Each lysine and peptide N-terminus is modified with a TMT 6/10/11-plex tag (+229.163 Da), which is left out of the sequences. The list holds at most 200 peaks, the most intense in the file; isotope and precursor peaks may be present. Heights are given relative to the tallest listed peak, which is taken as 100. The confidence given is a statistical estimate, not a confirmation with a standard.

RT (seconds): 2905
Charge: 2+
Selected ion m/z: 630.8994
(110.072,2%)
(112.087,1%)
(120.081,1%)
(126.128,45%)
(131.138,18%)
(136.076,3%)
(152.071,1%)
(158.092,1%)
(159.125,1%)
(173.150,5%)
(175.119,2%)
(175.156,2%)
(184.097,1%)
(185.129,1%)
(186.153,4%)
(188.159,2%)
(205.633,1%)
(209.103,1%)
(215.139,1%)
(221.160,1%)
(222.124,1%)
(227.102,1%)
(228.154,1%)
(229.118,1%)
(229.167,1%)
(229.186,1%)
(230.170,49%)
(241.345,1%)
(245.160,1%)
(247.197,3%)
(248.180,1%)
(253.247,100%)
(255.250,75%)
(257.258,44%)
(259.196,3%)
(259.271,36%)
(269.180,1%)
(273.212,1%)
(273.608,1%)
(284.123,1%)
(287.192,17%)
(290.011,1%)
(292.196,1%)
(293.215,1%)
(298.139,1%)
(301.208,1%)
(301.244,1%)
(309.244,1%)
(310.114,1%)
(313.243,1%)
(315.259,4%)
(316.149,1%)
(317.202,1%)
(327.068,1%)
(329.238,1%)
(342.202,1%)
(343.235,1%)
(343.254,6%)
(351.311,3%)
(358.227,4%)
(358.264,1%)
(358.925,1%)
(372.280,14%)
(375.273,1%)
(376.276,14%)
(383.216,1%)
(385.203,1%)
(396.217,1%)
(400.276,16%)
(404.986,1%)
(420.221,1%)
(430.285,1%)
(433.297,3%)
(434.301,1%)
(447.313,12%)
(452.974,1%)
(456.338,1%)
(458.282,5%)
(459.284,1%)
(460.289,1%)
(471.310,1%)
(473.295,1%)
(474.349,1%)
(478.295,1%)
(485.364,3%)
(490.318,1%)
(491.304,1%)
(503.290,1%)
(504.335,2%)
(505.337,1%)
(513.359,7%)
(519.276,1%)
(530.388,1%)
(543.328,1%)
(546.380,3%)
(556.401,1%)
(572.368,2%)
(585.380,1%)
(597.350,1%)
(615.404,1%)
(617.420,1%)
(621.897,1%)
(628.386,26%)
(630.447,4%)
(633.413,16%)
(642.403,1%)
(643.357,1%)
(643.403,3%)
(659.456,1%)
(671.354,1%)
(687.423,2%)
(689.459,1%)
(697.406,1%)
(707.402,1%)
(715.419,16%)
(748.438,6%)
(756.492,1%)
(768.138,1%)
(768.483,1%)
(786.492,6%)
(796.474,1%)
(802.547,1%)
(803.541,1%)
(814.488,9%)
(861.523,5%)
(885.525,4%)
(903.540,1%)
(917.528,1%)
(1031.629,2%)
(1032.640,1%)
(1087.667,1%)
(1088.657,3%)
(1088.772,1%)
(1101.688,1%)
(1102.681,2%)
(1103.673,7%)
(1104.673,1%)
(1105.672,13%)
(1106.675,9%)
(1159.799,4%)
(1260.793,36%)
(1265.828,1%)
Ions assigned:
y1	376.276
y2	447.313
y3	546.380
y4	633.413
y5	748.438
y6	861.523
b1	287.192
b2	400.276
b3	513.359
b4	628.386
b5	715.419
b6	814.488
b7	885.525
y1-H2O	358.264
y2-NH3	430.285
y4-H2O	615.404
b5-H2O	697.406
b6-H2O	796.474
a1	259.196
a2	372.280
a3	485.364
a5	687.423
a6	786.492
precursor-H2O++	621.897
precursor	1260.793
internal-IDS-H2O	298.139
internal-IDS	316.149
internal-IID	342.202
whole tag	230.170
tag reporter	126.128
tag reporter	131.138
Sequence: GIIDSVAK
How sure: confident, 99%
Mods: only the fixed ones | Theoretical neutral mass: 1259.7855 Da | Precursor mass error: -1.0 ppm | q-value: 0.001 | Order taken from the database: none

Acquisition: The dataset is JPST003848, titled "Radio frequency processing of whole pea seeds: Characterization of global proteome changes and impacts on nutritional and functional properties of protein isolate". The sample was taken from Lathyrus oleraceus subsp. oleraceus. The sample: material: seed protein isolate. Protein digestion was performed with trypsin. The instrument used was Q Exactive.